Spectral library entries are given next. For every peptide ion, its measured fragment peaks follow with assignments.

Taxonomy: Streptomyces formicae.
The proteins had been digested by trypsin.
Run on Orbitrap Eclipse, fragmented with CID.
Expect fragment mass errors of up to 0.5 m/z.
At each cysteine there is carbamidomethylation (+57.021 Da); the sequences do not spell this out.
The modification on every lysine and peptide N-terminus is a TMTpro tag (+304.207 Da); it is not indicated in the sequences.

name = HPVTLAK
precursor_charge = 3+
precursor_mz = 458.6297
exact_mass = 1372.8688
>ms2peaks
169.1, 5.6%
187.2, 5.8%
215.1, 4.3%
270.1, 8.4% [b2++]
272.2, 15.0%
305.1, 6.1%
305.7, 100.0%
306.2, 20.4%
314.2, 13.4%
314.7, 17.0%
315.2, 6.4%
319.7, 81.4% [b3++]
320.2, 12.6%
348.2, 4.2%
359.8, 3.4%
361.2, 38.0% [b4-H2O++]
361.6, 12.2%
368.6, 7.5%
369.2, 3.4%
369.8, 6.0%
370.2, 44.1% [b4++]
370.7, 12.5%
385.2, 3.4%
387.7, 6.9%
388.2, 13.5%
388.7, 4.1%
403.8, 4.5%
412.7, 11.5%
414.2, 4.9% [a1+]
417.3, 3.4%
417.8, 58.3% [b5-H2O++ or y5++]
418.2, 15.9%
423.4, 5.9%
426.8, 39.8% [b5++]
427.3, 16.5%
442.3, 58.1% [b1+]
443.3, 7.8% [b1+ 13C]
444.7, 5.8%
446.8, 8.6%
449.8, 3.6%
451.3, 51.0% [y1+]
452.4, 27.0%
452.9, 4.2%
466.7, 12.7% [y6++]
467.3, 5.1%
482.2, 5.2%
522.3, 80.5% [y2+]
523.4, 9.9% [y2+ 13C]
551.8, 36.7%
552.3, 10.0%
598.4, 10.3%
599.4, 9.8%
600.4, 3.8%
607.3, 4.3%
607.9, 3.4%
608.8, 5.0%
635.4, 25.5% [y3+]
636.5, 5.3% [y3+ 13C]
638.4, 15.3% [b3+]
736.5, 72.5% [y4+]
737.3, 9.0% [y4+ 13C]
737.7, 7.6%
746.5, 5.4%
747.4, 3.7%
$$$$
How sure: 99%

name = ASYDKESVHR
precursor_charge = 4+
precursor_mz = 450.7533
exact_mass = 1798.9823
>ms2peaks
194.6, 8.0%
209.1, 7.9%
254.6, 11.7%
305.2, 17.8%
312.2, 9.0% [y2+]
347.8, 7.2%
353.9, 11.2%
366.2, 6.1%
371.2, 7.5%
376.3, 8.7% [b1+]
378.7, 7.1%
388.3, 26.4%
389.2, 7.4%
391.8, 6.3%
394.2, 28.8% [y3-NH3+]
394.6, 19.8%
411.3, 12.1% [y3+]
415.7, 8.0%
424.3, 7.8%
428.9, 7.4%
429.4, 8.1%
430.3, 11.5%
433.1, 100.0%
434.9, 7.2%
436.0, 22.1%
438.6, 9.3%
439.1, 6.9%
439.4, 8.8%
439.8, 6.5%
441.8, 39.5%
443.2, 17.5%
444.5, 8.9%
444.9, 12.9%
457.9, 11.5%
462.3, 6.8%
463.3, 23.4% [b2+]
498.3, 22.3% [y4+]
522.3, 22.9%
522.9, 10.9%
524.9, 6.9%
525.4, 8.2%
530.3, 6.9% [y6++]
530.9, 33.5%
531.3, 30.6%
531.8, 7.7%
542.5, 6.2%
546.8, 7.4%
547.3, 16.0%
547.8, 10.4%
548.4, 32.8%
581.0, 24.1%
581.4, 15.5%
587.3, 23.9% [b5++]
587.8, 24.5%
588.3, 8.3%
590.9, 21.3%
591.4, 12.3%
600.0, 5.9%
619.3, 9.2%
626.3, 9.5% [b3+]
627.3, 11.8% [y5+]
651.8, 10.7% [b6++]
652.4, 6.2%
741.3, 8.0% [b4+]
$$$$
How sure: 99%

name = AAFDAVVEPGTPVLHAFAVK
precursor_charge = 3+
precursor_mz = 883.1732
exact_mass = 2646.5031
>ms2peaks
440.2, 1.4%
451.3, 5.5% [y1+]
550.4, 3.0% [y2+]
621.4, 3.7% [y3+]
622.4, 1.8% [y3+ 13C]
643.4, 2.8% [y9++]
643.9, 1.6%
709.4, 4.6% [b4+]
710.4, 1.7% [b4+ 13C]
761.8, 1.8%
762.5, 3.4%
768.5, 7.1% [y4+]
769.5, 3.3% [y4+ 13C]
770.9, 5.9%
771.6, 16.5%
780.4, 5.3% [b5+]
781.3, 2.7% [b5+ 13C]
826.9, 3.7%
839.5, 6.8% [y5+]
840.5, 3.5% [y5+ 13C]
848.4, 100.0%
849.1, 5.2%
849.7, 2.0%
851.5, 1.4%
857.5, 3.4%
865.3, 2.3%
871.7, 1.4%
904.9, 2.0%
905.4, 2.7%
905.9, 1.9%
940.4, 3.5% [b16++]
941.0, 6.6%
941.4, 2.2%
970.5, 2.5%
971.0, 1.6%
976.6, 4.1% [y6+]
977.6, 2.5% [y6+ 13C]
978.5, 4.4% [b7+]
979.5, 3.1% [b7+ 13C]
1014.5, 3.8%
1015.0, 1.4%
1049.5, 1.8%
1050.0, 4.1%
1050.5, 2.1%
1089.7, 1.8%
1090.7, 2.6%
1099.6, 5.2%
1100.1, 2.5%
1107.6, 14.7% [b8+]
1108.6, 11.8% [b8+ 13C]
1109.5, 2.5%
1244.6, 2.9%
1245.1, 2.5%
1245.6, 1.3%
1246.1, 2.5%
1246.6, 3.6%
1247.1, 3.7%
1247.7, 2.6%
1285.8, 3.2% [y9+]
1286.8, 3.2% [y9+ 13C]
1362.7, 1.5% [b11+]
1363.7, 2.1%
1540.9, 1.6%
1541.8, 2.7%
$$$$
How sure: 99%

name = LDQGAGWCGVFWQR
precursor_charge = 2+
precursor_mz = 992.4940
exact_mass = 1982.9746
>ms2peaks
418.3, 11.8% [b1+]
489.2, 6.3% [y3+]
533.3, 48.7% [b2+]
636.3, 16.7% [y4+]
637.2, 3.5% [y4+ 13C]
661.4, 11.3% [b3+]
718.4, 8.7% [b4+]
789.4, 16.5% [b5+]
792.4, 10.8% [y6+]
793.4, 3.5% [y6+ 13C]
846.5, 12.0% [b6+]
918.9, 8.4%
931.8, 5.3%
940.4, 4.1%
947.0, 4.4%
947.4, 5.3%
952.4, 13.1% [y7+]
953.5, 8.0% [y7+ 13C]
956.3, 3.8%
957.7, 9.1%
961.4, 4.7%
966.0, 4.3%
969.6, 3.9%
974.6, 18.5%
983.5, 3.5% [prec-H2O++]
1004.5, 5.1% [a7+]
1032.6, 10.2% [b7+]
1138.5, 9.3% [y8+]
1139.5, 3.6% [y8+ 13C]
1192.5, 10.9% [b8+]
1195.5, 25.3% [y9+]
1196.5, 9.6% [y9+ 13C]
1249.6, 7.2% [b9+]
1266.6, 8.5% [y10+]
1267.5, 3.7% [y10+ 13C]
1323.6, 24.6% [y11+]
1324.5, 9.4% [y11+ 13C]
1348.6, 27.2% [b10+]
1349.6, 7.7% [b10+ 13C]
1433.6, 7.7% [y12-H2O+]
1434.6, 24.4% [y12-NH3+]
1435.6, 6.6% [y12-NH3+ 13C]
1451.6, 100.0% [y12+]
1452.6, 37.9% [y12+ 13C]
1495.7, 19.6% [b11+]
1496.7, 4.9% [b11+ 13C]
1566.7, 35.7% [y13+]
1567.6, 14.8% [y13+ 13C]
1679.7, 4.1%
1681.7, 5.4% [b12+]
1754.7, 7.5%
1805.7, 3.9%
1806.7, 5.6%
1809.9, 10.7% [b13+]
1810.7, 4.7% [b13+ 13C]
1822.8, 7.4%
1823.8, 50.0%
1824.8, 29.1%
1825.8, 21.3%
1826.8, 31.2%
1827.8, 29.9%
1828.8, 28.2%
1829.8, 27.2%
1830.8, 10.0%
$$$$
How sure: 99%